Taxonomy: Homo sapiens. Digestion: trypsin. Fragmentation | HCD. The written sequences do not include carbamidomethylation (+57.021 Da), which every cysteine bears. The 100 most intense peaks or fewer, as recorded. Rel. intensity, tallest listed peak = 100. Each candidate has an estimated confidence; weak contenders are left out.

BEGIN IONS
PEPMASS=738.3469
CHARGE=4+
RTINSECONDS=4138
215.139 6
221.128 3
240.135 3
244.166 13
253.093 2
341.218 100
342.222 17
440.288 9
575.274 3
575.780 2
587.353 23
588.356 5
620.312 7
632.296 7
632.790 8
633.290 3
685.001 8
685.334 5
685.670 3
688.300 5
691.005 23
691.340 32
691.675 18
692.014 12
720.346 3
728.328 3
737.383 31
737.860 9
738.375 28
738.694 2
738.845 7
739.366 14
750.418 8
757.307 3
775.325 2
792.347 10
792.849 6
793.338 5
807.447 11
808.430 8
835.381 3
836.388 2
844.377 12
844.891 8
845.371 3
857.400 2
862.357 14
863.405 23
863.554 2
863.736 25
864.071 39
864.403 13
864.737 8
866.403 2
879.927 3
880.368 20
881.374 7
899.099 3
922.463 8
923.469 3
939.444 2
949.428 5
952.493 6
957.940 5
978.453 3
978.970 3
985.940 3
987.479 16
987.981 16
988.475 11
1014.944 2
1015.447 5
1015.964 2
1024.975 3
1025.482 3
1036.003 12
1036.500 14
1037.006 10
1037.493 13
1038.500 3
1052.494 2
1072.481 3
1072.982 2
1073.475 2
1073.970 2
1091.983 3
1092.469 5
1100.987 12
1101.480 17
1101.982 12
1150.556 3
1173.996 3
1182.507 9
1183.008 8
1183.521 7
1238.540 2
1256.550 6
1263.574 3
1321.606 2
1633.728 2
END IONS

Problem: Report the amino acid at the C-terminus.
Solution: Lysine, K.

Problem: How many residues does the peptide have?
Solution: It has 26 residues.

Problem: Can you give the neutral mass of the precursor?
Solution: 2949.358 Da, obtained as 4 × (m/z − 1.00728).

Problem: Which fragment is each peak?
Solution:
* 341.22 = y3
* 691.34 = y18^3+i
* 587.35 = y5
* 691.01 = y18^3
* 880.37 = b8
* 691.68 = y18^3+2i
* 342.22 = y3+i
* 1101.48 = b20^2+i
* 987.48 = y17^2
* 987.98 = y17^2+i
* 862.36 = b8-H2O
* 1036.50 = y18^2+i
* 244.17 = y2
* 1101.98 = b20^2+2i
* 692.01 = y18^3+3i
* 1036.00 = y18^2
* 1100.99 = b20^2
* 988.48 = y17^2+2i
* 807.45 = y7
* 1037.01 = y18^2+2i
* 440.29 = y4
* 1182.51 = b21^2
* 1183.01 = b21^2+i
* 922.46 = y8
* 750.42 = y6
* 881.37 = b8+i
* 632.30 = y11^2
* 1015.45 = b18^2+i
* 793.34 = b7
* 588.36 = y5+i
* 688.30 = b6-H2O
* 1092.47 = b20-NH3^2
* 923.47 = y8+i
* 240.14 = b2-H2O
* 1174.00 = b21-NH3^2
* 1091.98 = b20-H2O^2
* 835.38 = b15-H2O^2
* 978.97 = y17-NH3^2
* 1263.57 = y11
* 1072.48 = b19^2
* 775.33 = b7-H2O
* 1073.97 = b19^2+3i
* 1072.98 = b19^2+i
* 1014.94 = b18^2
* 1073.48 = b19^2+2i
* 866.40 = y15-NH3^2

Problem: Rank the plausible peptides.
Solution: EKEN(deam)GFSSPPQIKDEPEDDGYFVPPK - 99%

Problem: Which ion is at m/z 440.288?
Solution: That's y4 at m/z 440.288, in other words the last 4 residues (VPPK), charge 1+.